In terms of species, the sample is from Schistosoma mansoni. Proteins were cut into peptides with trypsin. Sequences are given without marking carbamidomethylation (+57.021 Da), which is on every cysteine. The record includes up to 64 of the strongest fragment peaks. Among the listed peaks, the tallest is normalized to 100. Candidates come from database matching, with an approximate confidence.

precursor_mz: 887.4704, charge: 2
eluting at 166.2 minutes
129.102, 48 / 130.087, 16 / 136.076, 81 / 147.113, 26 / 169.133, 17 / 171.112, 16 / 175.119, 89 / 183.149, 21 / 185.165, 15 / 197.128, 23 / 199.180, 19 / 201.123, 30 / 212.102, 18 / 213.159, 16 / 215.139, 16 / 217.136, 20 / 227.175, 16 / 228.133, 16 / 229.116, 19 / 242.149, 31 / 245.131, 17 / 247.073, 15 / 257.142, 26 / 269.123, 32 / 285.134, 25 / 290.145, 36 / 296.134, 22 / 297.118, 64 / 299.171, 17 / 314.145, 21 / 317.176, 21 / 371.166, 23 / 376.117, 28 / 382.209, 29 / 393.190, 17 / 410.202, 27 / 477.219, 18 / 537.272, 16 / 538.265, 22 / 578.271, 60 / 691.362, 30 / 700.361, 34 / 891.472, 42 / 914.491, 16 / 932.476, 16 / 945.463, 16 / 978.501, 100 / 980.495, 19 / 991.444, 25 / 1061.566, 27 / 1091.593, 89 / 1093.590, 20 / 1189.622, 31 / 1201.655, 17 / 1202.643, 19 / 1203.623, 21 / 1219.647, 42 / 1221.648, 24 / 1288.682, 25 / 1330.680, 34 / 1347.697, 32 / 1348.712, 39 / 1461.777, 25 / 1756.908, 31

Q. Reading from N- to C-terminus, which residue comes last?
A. The residue is arginine (R).

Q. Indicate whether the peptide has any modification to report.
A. None.

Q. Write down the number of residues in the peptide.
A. 17 residues.

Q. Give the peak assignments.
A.
y1 175.12
int(GAL) 242.15
b4-H2O 296.13
b4-NH3 297.12
int(LGQ) 299.17
b4 314.15
y3 393.19
b5-NH3 410.20
b6-H2O 537.27
b6-NH3 538.27
y5 578.27
y6 691.36
y8 891.47
y9 978.50
y10 1091.59
y11 1219.65
y12-NH3 1330.68
y12 1347.70

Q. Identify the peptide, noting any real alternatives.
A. QGGALQQLSSLLGQSMR 99%

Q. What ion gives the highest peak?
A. Peak m/z 978.501 -> y9: the last 9 residues (SSLLGQSMR), charge 1+.

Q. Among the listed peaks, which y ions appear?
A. y1, y3, y5, y6, y8, y9, y10, y11 and y12.

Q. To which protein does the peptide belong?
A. Adducin related protein (G4V775), residues 47 to 63 (not unique: other genes encoding it, 3).

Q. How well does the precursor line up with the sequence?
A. m/z calculated: 887.4674. Resulting error: +3.3 ppm.